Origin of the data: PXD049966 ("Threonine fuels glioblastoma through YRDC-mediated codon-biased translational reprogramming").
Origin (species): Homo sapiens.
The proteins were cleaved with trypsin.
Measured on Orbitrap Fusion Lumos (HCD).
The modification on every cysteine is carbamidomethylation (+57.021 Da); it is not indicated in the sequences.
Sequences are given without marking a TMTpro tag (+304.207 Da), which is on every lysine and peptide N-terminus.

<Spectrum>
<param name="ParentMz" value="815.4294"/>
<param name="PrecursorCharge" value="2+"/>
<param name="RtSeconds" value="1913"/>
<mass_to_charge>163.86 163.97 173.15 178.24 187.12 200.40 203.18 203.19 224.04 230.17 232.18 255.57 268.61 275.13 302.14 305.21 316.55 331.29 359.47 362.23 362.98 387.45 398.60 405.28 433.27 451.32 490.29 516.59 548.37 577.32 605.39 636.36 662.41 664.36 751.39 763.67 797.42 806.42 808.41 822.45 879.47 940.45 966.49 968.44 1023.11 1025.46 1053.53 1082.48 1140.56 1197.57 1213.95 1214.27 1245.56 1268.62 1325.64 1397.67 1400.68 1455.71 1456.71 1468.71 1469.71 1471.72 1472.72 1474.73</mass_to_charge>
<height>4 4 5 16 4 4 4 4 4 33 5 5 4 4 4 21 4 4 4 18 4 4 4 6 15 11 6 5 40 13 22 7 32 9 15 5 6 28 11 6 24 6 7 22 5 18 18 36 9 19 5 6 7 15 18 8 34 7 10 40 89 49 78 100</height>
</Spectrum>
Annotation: whole tag = 305.21 | b1+ = 362.23 | a2+ = 405.28 | b2+ = 433.27 | y1+ = 451.32 | b3+ = 490.29 | y2+ = 548.37 | b4+ = 577.32 | y3+ = 605.39 | a5+ = 636.36 | y4+ = 662.41 | b5+ = 664.36 | b6+ = 751.39 | precursor-H2O++ = 806.42 | b7+ = 808.41 | y5+ = 822.45 | y6+ = 879.47 | a8+ = 940.45 | y7+ = 966.49 | b8+ = 968.44 | b9+ = 1025.46 | y8+ = 1053.53 | b10+ = 1082.48 | y9+ = 1140.56 | y10+ = 1197.57 | y11+ = 1268.62
Candidate peptides:
  GAGSSSGCGGPK, very high, 99%
Modified residues: only the fixed ones | Elemental formula: C54[13C]14H114N16[15N]4O23S | Bonds covered: 11 of 11 | From protein: GTP-binding protein 2 (GTPBP2, Q9BX10) | Species: Homo sapiens | Neutral mass: 1628.844 Da | Residues the ladder does not order: none